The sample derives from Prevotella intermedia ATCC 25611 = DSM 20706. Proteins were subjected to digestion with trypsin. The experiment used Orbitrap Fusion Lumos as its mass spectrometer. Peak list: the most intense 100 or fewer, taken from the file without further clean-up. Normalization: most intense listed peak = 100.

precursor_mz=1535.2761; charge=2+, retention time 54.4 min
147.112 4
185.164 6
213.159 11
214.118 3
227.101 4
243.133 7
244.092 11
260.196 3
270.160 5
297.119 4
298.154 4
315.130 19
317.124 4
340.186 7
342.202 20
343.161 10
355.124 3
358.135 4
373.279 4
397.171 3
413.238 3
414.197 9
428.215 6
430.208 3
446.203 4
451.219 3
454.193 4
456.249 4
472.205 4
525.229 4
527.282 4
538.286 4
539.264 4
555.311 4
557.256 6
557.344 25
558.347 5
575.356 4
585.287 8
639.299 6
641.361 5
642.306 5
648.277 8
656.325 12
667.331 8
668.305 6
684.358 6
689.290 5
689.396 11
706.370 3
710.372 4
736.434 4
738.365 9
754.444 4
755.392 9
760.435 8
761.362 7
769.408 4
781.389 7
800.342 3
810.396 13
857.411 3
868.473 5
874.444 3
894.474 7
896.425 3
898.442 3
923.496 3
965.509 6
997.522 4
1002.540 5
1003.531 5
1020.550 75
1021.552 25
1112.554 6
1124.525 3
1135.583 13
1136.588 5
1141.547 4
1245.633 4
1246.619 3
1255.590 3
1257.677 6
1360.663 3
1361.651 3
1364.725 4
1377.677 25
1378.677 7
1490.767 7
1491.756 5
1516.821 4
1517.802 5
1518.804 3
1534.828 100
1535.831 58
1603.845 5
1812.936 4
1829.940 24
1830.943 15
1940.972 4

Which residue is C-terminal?
Lysine (K).

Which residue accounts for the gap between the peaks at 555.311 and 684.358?
The interval measures 129.047 and matches glutamate (E), residue mass 129.043.

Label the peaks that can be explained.
147.11 -> y1, 260.20 -> y2, 373.28 -> y3, 575.36 -> y4, 689.40 -> y5, 760.44 -> y6, 923.50 -> y7, 1020.55 -> y8, 1135.58 -> y9, 1377.68 -> y11, 1490.77 -> y12, 1603.85 -> y13, 1829.94 -> y15, 213.16 -> b2, 342.20 -> b3, 555.31 -> b5, 684.36 -> b6, 755.39 -> b7, 868.47 -> b8, 997.52 -> b9, 1112.55 -> b10, 557.34 -> y4-H2O, 1003.53 -> y8-NH3, 1245.63 -> y10-H2O, 1246.62 -> y10-NH3, 1360.66 -> y11-NH3, 1940.97 -> y16-NH3, 538.29 -> b5-NH3, 667.33 -> b6-NH3, 738.37 -> b7-NH3, 185.16 -> a2, 214.12 -> VN internal, 227.10 -> PE internal, 243.13 -> LE internal, 244.09 -> NE internal, 297.12 -> NEA-H2O internal, 315.13 -> NEA internal, 317.12 -> NW[Oxidation] internal, 340.19 -> PEL internal, 343.16 -> EVN internal, 358.14 -> NQD internal, 414.20 -> VNEA internal, 428.22 -> NEAL internal, 430.21 -> NW[Oxidation]I internal, 446.20 -> PYAN internal, 472.21 -> EVNE internal, 648.28 -> PYANW[Oxidation] internal, 761.36 -> PYANW[Oxidation]I internal, 558.35 -> y4-H2O iso1, 1021.55 -> y8 iso1, 1136.59 -> y9 iso1, 1378.68 -> y11 iso1, 1830.94 -> y15 iso1

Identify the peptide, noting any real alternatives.
VLEVNEALEDQPELINQDPYANW[Oxidation]ILK
How sure: fairly high

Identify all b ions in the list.
b2, b3, b5, b6, b7, b8, b9 and b10.

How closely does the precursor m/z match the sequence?
The calculated m/z equals 1535.2744; accordingly, the error equals +1.1 ppm.

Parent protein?
Glycine cleavage system H protein (gcvH, A0A0H5B6Z5), residues 77 to 102.

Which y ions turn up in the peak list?
y1, y2, y3, y4, y5, y6, y7, y8, y9, y11, y12, y13 and y15.